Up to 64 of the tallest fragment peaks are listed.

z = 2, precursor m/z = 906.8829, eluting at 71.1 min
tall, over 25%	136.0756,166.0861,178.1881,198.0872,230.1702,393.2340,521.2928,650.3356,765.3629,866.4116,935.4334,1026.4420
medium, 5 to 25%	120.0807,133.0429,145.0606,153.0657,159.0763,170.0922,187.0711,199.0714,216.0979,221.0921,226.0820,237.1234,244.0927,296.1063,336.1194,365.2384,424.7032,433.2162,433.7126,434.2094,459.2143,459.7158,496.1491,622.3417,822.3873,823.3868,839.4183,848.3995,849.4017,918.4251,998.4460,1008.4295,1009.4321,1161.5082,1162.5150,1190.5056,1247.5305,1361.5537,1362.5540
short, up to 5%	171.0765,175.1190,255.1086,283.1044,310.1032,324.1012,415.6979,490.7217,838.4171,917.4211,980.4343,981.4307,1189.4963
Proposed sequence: [+229.1629]-YQEDTC[+57.0215]YGDAGSAF
Est. probability: 0.99
Modifications: a TMT 6/10/11-plex tag on the N-terminus and carbamidomethylation on C6
Precursor mass error: +0.1 ppm
Share of listed intensity explained: 72%
Bonds covered: 10 of 13
Neutral mass: 1811.751 Da
Termini: one end was not made by the enzyme
Order not shown by the fragments: G8-D9, A10-S12
Assignments: 136.0756 = immonium Y; 765.3629 = b4; 1026.4420 = b6; 521.2928 = b2; 866.4116 = b5; 230.1702 = cleaved tag; 198.0872 = int. AGS-H2O; 650.3356 = b3; 166.0861 = y1; 393.2340 = b1; 998.4460 = a6; 133.0429 = immonium C(cam); 336.1194 = int. YGD; 1362.5540 = b9 isotope; 120.0807 = immonium F; 237.1234 = y2; 159.0763 = int. SA; 848.3995 = b5-H2O; 1361.5537 = b9; 216.0979 = int. AGS; 365.2384 = a1; 296.1063 = int. C[+57.0215]Y-CO; 187.0711 = int. DA; 622.3417 = a3; 496.1491 = int. C[+57.0215]YGD; 221.0921 = int. YG; 1008.4295 = b6-H2O; 145.0606 = int. GS; 244.0927 = int. GDA; 1161.5082 = a7; 838.4171 = a5; 324.1012 = int. C[+57.0215]Y; 1189.4963 = b7

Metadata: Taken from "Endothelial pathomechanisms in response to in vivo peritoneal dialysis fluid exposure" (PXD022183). The analysed material came from Homo sapiens. Digestion protease: trypsin. Spectra from Q Exactive, fragmentation method HCD.